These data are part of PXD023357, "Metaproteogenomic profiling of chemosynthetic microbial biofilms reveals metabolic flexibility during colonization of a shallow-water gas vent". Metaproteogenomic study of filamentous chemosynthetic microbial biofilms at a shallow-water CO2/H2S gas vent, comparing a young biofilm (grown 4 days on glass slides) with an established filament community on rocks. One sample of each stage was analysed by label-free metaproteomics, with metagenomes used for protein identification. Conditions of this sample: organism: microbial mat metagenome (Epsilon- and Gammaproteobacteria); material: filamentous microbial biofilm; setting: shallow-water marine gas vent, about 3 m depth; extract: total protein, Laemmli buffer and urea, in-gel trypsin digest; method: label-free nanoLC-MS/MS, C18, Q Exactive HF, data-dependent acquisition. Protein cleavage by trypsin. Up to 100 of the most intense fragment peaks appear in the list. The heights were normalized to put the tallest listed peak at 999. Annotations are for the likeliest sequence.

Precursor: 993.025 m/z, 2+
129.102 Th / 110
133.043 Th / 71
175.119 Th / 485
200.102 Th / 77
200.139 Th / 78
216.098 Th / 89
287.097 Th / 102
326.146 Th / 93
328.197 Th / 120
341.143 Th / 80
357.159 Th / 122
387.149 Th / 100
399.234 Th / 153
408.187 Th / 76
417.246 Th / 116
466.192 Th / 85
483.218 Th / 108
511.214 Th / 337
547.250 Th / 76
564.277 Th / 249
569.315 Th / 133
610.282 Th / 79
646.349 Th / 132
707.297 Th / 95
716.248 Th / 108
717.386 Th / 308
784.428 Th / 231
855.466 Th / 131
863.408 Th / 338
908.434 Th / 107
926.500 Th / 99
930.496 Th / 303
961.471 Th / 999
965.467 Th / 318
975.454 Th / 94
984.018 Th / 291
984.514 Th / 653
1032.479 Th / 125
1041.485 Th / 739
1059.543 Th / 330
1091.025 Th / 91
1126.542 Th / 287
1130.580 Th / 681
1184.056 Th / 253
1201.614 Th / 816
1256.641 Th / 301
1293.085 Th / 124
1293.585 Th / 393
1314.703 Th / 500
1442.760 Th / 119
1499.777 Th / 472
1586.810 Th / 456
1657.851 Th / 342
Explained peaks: y1 (175.119); internal-AQ (200.102); b2 (200.139); internal-ASG (216.098); b3 (328.197); b4 (399.234); y3 (417.246); y5 (646.349); y6 (717.386); b8 (784.428); b9 (855.466); b10 (926.500); y8 (930.496); precursor-18^2 (984.018); precursor-17^2 (984.514); y9 (1059.543); y10 (1130.580); y11 (1201.614); y12 (1314.703); y13 (1442.760); y14 (1499.777); y15 (1586.810); y16 (1657.851)
Peptide: KAQASGQLAAENVATQLER
Estimated confidence: secure, 99%
Next best: -
Mods: none; Cleavages seen: 14 of 18; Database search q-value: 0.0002